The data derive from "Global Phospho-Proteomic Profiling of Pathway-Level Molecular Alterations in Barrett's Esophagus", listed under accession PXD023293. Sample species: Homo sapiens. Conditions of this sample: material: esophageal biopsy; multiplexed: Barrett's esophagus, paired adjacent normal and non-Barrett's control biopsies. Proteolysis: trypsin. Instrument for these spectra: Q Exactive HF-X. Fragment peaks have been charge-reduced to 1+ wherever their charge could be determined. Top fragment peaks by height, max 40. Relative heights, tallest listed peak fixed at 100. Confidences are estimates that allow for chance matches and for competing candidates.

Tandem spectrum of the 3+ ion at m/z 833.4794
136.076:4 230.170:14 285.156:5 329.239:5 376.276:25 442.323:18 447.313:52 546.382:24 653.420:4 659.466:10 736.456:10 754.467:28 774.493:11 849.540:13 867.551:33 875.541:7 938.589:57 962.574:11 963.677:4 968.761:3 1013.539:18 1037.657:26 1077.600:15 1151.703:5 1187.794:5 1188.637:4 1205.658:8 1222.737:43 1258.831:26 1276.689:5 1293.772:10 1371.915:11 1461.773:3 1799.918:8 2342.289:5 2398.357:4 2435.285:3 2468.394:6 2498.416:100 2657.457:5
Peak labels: 2498.42 = precursor; 938.59 = b7; 447.31 = y2; 1222.74 = b10; 867.55 = b6; 754.47 = b5; 1037.66 = b8; 376.28 = y1; 546.38 = y3; 442.32 = b2; 1077.60 = y8; 230.17 = whole tag; 849.54 = b6-H2O; 962.57 = y7; 774.49 = y5; 659.47 = y4; 736.46 = b5-H2O; 1293.77 = b11; 1205.66 = y9; 875.54 = y6; 1151.70 = b9; 1276.69 = y10; 329.24 = b1; 285.16 = int. AVN; 653.42 = b4; 1188.64 = y9-NH3; 1461.77 = y12
Interpretation: [TMT6plex]-VIPNTLAVNAAQDSTDLVAK[TMT6plex]
Confidence in the match: 99%
Modified residues: a TMT 6/10/11-plex tag on the N-terminus and a TMT 6/10/11-plex tag on K20
Molecular formula: C104[13C]8H190N26[15N]2O35
Precursor mass error: +0.2 ppm
Bonds covered: 18 of 19
Protein's organism: Homo sapiens
Precursor neutral mass: 2497.416 Da
Cleavage: one end was not made by the enzyme
Residues the ladder does not order: P3-N4